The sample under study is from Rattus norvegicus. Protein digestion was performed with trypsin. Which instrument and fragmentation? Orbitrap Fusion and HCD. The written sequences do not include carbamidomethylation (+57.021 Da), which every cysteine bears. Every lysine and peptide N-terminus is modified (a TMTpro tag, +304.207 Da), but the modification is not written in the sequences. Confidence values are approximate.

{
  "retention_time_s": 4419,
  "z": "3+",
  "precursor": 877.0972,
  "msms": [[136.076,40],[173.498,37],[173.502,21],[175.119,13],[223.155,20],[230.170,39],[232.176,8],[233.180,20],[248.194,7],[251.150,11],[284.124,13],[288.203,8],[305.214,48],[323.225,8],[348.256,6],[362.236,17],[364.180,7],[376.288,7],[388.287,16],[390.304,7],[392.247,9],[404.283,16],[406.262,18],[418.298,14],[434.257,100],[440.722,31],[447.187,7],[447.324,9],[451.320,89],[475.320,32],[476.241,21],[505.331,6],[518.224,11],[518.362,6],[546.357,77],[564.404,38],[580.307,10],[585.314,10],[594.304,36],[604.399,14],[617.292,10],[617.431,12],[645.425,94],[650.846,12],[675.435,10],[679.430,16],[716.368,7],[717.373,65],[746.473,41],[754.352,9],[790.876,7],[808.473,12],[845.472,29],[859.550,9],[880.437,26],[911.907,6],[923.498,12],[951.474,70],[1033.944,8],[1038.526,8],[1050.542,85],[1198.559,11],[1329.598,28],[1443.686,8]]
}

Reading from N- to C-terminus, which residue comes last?
Lysine, written K.

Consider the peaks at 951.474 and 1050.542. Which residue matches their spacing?
The interval measures 99.068 and matches valine (V), residue mass 99.068.

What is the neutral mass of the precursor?
From (m/z − 1.00728) × 3 we get 2628.270 Da.

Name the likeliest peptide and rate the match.
EPGEYAVHIMCDDEDIK
Certainty: very strong, 99%

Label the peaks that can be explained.
451.320 -> y1+ | 564.404 -> y2+ | 679.430 -> y3+ | 808.473 -> y4+ | 923.498 -> y5+ | 1038.526 -> y6+ | 1198.559 -> y7+ | 1329.598 -> y8+ | 434.257 -> b1+ | 717.373 -> b4+ | 880.437 -> b5+ | 951.474 -> b6+ | 1050.542 -> b7+ | 594.304 -> b8++ | 650.846 -> b9++ | 716.368 -> b10++ | 406.262 -> a1+ | 223.155 -> HI-CO internal | 251.150 -> HI internal | 284.124 -> PGE internal | 447.187 -> PGEY internal | 518.224 -> PGEYA internal | 617.292 -> PGEYAV internal | 136.076 -> Y immonium | 305.214 -> intact tag

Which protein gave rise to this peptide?
Filamin B (Flnb, A0A0G2JXT8), residues 612 to 628.

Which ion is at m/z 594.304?
That peak, m/z 594.304, is b8++: the first 8 residues (EPGEYAVH), charge 2+.

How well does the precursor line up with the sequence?
Calc. m/z 877.0972, error 0.0 ppm.